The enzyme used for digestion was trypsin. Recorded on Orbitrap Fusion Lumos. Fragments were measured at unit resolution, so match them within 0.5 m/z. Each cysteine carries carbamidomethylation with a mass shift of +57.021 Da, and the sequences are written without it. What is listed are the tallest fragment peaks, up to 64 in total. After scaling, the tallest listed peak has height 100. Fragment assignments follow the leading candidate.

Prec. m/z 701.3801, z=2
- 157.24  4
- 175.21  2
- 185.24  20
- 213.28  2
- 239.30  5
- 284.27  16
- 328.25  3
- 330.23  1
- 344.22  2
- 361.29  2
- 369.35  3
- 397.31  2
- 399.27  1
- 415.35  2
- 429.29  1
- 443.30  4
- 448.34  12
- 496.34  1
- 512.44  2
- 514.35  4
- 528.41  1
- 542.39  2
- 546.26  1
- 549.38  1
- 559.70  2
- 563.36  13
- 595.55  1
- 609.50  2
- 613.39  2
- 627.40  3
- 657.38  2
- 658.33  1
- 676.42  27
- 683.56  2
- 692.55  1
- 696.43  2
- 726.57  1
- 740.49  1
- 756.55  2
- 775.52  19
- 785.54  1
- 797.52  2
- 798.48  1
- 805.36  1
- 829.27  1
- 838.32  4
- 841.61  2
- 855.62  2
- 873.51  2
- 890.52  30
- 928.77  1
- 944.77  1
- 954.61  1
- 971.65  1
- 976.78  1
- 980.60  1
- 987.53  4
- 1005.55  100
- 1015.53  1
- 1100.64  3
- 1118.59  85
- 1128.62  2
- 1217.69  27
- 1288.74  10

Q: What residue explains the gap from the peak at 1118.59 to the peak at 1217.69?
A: The two peaks differ by 99.10; this matches valine (V), residue mass 99.07.

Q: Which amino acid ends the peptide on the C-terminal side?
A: Arginine, symbol R.

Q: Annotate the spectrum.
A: 175.21 -> y1, 361.29 -> y3, 448.34 -> y4, 563.36 -> y5, 676.42 -> y6, 775.52 -> y7, 890.52 -> y8, 1005.55 -> y9, 1118.59 -> y10, 1217.69 -> y11, 1288.74 -> y12, 185.24 -> b2, 284.27 -> b3, 397.31 -> b4, 627.40 -> b6, 954.61 -> b9, 344.22 -> y3-NH3, 987.53 -> y9-H2O, 369.35 -> a4

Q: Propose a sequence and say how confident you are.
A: LAVIDDVLDSSVR (99%)

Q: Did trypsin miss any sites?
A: None were missed.

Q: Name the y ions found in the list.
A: y1, y3, y4, y5, y6, y7, y8, y9, y10, y11 and y12.

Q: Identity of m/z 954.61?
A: The ion b9 gives the peak at m/z 954.61; it corresponds to the first 9 residues (LAVIDDVLD), charge 1+.

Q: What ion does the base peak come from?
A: mz=1005.55; ion=y9; description=the last 9 residues (DDVLDSSVR), charge 1+